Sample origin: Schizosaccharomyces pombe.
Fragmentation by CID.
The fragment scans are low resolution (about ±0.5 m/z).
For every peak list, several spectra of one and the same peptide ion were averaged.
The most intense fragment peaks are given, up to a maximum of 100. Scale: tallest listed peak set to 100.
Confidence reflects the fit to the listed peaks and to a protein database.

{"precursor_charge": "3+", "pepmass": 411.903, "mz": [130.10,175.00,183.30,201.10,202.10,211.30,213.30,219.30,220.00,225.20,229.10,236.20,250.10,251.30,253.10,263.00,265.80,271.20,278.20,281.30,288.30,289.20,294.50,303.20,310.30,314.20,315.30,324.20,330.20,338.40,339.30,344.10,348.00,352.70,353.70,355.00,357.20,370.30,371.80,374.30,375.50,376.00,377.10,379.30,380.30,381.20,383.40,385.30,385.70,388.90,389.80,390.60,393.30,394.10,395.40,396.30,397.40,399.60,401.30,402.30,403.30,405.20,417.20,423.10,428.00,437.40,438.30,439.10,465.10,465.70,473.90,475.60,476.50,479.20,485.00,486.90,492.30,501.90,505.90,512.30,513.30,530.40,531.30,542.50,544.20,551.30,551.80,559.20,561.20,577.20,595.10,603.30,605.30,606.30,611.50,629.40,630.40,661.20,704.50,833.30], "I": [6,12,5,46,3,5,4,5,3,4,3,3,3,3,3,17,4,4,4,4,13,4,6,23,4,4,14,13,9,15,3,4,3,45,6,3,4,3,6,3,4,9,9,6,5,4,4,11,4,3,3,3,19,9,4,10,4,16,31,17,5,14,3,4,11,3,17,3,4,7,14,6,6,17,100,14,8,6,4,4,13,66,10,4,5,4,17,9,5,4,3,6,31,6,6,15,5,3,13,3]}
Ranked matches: {"IHPEQVELLR": "99%"}
Mods: none
Calculated mass: 1232.6877 Da
Share of listed intensity explained: 37%
Cleavages seen: 6 of 9
Source protein: Elongator complex protein 3 (elp3, O14023)
Residues: 412-421
Protein's organism: Schizosaccharomyces pombe
Order not fixed by the main ion series: I1-H2, P3-Q5
Labelled peaks:
- y4 or b9 2+, 530.40
- y3 2+, 201.10
- b6 2+, 352.70
- b5, 605.30
- y3, 401.30
- b5 2+, 303.20
- y5, 629.40
- b8 2+, 473.90
- y5 2+, 315.30
- y4-NH3, 513.30
- b6, 704.50
- y2, 288.30
- y1, 175.00
- b3-H2O, 330.20
- b5 isotope, 606.30
- y5 isotope, 630.40
- b2, 251.30